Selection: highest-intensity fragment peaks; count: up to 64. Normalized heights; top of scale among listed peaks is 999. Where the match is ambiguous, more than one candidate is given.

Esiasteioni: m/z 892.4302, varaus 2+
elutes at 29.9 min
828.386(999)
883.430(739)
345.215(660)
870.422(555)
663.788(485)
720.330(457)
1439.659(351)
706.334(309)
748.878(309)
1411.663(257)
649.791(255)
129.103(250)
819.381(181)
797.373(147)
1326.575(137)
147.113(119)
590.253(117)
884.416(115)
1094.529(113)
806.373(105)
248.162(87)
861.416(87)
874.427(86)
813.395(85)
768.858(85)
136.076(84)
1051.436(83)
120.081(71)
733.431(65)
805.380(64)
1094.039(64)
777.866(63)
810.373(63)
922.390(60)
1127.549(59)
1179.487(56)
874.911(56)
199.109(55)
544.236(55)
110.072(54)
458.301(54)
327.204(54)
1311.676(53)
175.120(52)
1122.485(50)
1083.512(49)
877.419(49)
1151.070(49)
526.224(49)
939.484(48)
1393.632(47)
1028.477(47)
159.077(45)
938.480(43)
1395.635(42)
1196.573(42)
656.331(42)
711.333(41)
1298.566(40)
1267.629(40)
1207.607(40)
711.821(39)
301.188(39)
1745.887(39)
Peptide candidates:
* SAEGQALVQEAGFIPTK, carrying a calcium ion in place of two protons (+37.947 Da) at an undetermined site	90%
Protein: Phosphate-binding protein (pstS, Q728X5); Taxon: Nitratidesulfovibrio vulgaris; Precursor neutral mass: 1782.846 Da
Ion assignments:
120.081,imm F
129.103,y1-H2O
147.113,y1
159.077,b2
248.162,y2
327.204,y3-H2O
345.215,y3
458.301,y4
526.224,b6-H2O
544.236,b6
656.331,y12++
733.431,y7
748.878,y14++
813.395,y15++
883.430,prec-H2O++
1028.477,y9
1051.436,b10
1122.485,b11
1127.549,y10
1179.487,b12
1298.566,a13
1311.676,y12
1326.575,b13
1411.663,a14
1439.659,b14

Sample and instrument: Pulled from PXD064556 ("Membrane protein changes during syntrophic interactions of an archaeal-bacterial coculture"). Species in the dataset: Nitratidesulfovibrio vulgaris str. Hildenborough and Methanococcus maripaludis S2. Experimental condition: material: whole cells; medium: CCMA medium, anaerobic, 37 °C; time: stationary phase. For digestion, trypsin was used. MS instrument: Orbitrap Exploris 480 | fragmentation: HCD.